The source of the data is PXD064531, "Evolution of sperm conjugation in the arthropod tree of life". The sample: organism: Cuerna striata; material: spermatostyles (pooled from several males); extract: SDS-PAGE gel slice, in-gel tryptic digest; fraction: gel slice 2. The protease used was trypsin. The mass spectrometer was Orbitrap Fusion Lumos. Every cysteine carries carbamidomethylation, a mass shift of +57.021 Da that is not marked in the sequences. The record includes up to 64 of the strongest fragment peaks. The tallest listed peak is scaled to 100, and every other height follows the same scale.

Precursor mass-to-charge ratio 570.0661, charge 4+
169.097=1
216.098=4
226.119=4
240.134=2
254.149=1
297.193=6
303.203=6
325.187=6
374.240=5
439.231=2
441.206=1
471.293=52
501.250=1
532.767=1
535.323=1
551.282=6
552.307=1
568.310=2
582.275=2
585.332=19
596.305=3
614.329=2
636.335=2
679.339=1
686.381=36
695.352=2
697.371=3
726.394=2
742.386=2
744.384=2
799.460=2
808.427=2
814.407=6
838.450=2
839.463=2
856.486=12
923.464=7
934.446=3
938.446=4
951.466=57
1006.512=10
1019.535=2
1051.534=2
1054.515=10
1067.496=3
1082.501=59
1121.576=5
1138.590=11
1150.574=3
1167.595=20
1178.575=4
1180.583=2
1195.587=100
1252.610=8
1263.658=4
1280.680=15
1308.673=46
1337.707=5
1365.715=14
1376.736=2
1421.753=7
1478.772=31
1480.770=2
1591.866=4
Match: KEGWLAEHMLILGITNPAGVK
Chance of being right: 99%
Runners-up: -
Modified residues: none
Formula: C104H169N27O28S
Monoisotopic mass: 2276.2351 Da
Backbone bonds with an ion: 14 of 20
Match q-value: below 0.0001
Residues the ladder does not order: K1-W4, A6-E7, G19-K21
Interpreted peaks: [(169.10, "int. PA"), (216.10, "int. TN"), (226.12, "int. PAG"), (240.13, "b2-18"), (303.20, "y3"), (325.19, "int. PAGV"), (374.24, "y4"), (471.29, "y5"), (501.25, "b4"), (568.31, "y6-17"), (585.33, "y6"), (614.33, "b5"), (686.38, "y7"), (799.46, "y8"), (814.41, "b7"), (838.45, "b15-17^2"), (839.46, "y9-17"), (856.49, "y9"), (934.45, "b8-17"), (951.47, "b8"), (1054.52, "a9"), (1082.50, "b9"), (1167.60, "a10"), (1178.58, "b10-17"), (1195.59, "b10"), (1280.68, "a11"), (1308.67, "b11"), (1421.75, "b12"), (1478.77, "b13"), (1591.87, "b14")]